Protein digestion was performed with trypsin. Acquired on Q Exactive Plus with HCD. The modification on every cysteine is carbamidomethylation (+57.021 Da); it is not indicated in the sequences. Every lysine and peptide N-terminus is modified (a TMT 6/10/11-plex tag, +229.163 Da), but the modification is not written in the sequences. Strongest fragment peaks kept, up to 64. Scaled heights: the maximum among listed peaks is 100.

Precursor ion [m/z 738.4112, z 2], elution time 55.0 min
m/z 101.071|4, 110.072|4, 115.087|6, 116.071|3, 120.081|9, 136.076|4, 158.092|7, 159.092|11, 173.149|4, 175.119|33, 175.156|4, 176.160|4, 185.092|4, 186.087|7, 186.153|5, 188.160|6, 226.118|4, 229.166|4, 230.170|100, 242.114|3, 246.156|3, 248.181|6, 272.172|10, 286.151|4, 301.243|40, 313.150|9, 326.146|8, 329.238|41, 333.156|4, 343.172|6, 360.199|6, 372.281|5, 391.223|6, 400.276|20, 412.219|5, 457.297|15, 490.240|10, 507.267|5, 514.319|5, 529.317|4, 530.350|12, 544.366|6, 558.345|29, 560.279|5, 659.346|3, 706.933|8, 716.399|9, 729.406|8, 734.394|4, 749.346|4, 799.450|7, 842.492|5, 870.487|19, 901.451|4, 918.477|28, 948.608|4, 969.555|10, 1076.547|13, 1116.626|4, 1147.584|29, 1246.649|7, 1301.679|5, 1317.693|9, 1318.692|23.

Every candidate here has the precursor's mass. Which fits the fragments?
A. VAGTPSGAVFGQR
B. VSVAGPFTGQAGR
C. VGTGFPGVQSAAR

A, namely VAGTPSGAVFGQR.

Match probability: 0.99
Interpreted peaks: 101.071 -> imm Q, 120.081 -> imm F, 158.092 -> y1-NH3, 175.119 -> y1, 185.092 -> int PS, 186.087 -> int GQ, 230.170 -> whole tag, 242.114 -> int PSG, 286.151 -> y2-NH3, 301.243 -> a1, 313.150 -> int PSGA, 329.238 -> b1, 333.156 -> int FGQ, 343.172 -> y3-NH3, 360.199 -> y3, 372.281 -> a2, 400.276 -> b2, 412.219 -> int PSGAV, 457.297 -> b3, 490.240 -> y4-NH3, 507.267 -> y4, 530.350 -> a4, 558.345 -> b4, 729.406 -> p-H2O²⁺, 734.394 -> y7, 799.450 -> b7, 842.492 -> a8, 870.487 -> b8, 901.451 -> y9-NH3, 918.477 -> y9, 969.555 -> b9, 1076.547 -> y11, 1116.626 -> b10, 1147.584 -> y12